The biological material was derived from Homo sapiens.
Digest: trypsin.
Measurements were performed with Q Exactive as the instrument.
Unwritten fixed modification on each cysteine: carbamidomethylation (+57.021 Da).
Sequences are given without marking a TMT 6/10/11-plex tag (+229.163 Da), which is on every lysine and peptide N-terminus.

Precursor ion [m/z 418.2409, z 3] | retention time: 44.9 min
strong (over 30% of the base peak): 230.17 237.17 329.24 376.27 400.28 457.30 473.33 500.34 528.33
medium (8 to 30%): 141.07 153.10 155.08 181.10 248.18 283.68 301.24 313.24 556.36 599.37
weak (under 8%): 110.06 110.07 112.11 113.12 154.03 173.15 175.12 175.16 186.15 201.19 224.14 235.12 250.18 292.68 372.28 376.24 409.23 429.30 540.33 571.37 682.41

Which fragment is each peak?
mz,ion
376.27,y(1) +K
473.33,y(2) +P
237.17,y(2)^2
329.24,b(1) +V
400.28,b(2) +A
457.30,b(3) +G
528.33,b(4) +A
599.37,b(5) +A
556.36,y(3)-98
682.41,b(6)-98
301.24,a(1)
372.28,a(2)
429.30,a(3)
500.34,a(4)
571.37,a(5)
230.17,intact tag

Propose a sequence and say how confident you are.
VAGAAT[Phospho]PK
Certainty: 99%